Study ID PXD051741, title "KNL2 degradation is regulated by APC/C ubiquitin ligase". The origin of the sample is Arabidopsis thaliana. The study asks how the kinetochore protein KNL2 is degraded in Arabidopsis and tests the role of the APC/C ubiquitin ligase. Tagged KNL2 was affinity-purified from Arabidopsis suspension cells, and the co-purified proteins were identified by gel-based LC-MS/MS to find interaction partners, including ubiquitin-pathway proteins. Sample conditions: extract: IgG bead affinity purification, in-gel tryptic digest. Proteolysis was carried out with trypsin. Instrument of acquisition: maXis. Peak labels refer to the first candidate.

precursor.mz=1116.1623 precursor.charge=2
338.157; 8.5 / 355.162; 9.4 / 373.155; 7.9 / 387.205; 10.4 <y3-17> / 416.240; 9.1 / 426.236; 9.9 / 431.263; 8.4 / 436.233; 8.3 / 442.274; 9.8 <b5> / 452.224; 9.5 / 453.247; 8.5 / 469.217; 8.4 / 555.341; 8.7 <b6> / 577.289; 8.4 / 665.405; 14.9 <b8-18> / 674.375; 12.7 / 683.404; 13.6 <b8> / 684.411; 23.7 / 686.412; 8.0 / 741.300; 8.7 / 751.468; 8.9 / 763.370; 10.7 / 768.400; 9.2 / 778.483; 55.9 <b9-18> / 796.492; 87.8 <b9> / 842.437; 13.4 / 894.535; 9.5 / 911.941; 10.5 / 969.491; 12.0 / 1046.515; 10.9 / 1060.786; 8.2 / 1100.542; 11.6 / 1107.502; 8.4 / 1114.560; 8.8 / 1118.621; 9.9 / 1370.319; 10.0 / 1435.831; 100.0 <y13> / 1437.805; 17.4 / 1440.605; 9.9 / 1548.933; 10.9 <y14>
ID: VTIGALGAIPPLVVLLNEGTQR (tentative, 60%)
Observed mass: 2230.310 Da